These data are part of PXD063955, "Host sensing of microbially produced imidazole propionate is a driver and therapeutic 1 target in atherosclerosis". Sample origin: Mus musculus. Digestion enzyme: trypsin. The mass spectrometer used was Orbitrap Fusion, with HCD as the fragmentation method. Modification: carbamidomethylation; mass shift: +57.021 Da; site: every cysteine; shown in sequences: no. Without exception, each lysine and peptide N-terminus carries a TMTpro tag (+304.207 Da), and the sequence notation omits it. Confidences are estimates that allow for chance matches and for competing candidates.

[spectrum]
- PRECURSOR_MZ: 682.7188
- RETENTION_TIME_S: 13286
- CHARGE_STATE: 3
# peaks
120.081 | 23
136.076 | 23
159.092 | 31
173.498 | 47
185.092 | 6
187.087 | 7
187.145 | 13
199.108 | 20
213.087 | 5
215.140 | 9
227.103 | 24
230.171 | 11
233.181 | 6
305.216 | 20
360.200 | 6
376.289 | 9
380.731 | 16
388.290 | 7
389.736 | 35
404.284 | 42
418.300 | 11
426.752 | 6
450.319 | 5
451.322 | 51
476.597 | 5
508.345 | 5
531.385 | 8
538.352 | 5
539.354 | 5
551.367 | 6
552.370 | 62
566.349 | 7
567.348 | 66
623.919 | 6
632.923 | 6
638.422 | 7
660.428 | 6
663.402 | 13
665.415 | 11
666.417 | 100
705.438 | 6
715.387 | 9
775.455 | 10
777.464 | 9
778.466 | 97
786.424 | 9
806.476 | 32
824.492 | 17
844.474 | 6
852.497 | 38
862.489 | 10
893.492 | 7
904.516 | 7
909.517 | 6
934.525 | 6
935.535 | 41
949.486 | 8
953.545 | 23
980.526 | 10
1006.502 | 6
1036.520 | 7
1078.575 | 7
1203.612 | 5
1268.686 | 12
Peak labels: 451.322 [y1 +K] | 552.370 [y2 +T] | 778.466 [y4 +PE] | 389.736 [y4++] | 893.492 [y5 +D] | 980.526 [y6 +S] | 404.284 [b1 +V] | 567.348 [b2 +Y] | 666.417 [b3 +V] | 852.497 [b4 +W] | 953.545 [b5 +T] | 1268.686 [b8 +LSD] | 663.402 [y3-H2O] | 380.731 [y4-H2O++] | 935.535 [b5-H2O] | 376.289 [a1] | 539.354 [a2] | 638.422 [a3] | 185.092 [internal-DP-CO] | 187.145 [internal-TL-CO] | 199.108 [internal-PE-CO] | 213.087 [internal-DP] | 215.140 [internal-TL] | 227.103 [internal-PE] | 136.076 [Y immonium] | 159.092 [W immonium] | 305.216 [intact tag]
First choice: VYVWTLSDPETK (99%)
Formula: C83[13C]14H150N16[15N]4O27; Monoisotopic mass: 2045.1330 Da; Precursor mass error: +0.7 ppm; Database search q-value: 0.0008; From protein: WD repeat-containing protein 1 (Wdr1, O88342); Cleavage: one end was not made by the enzyme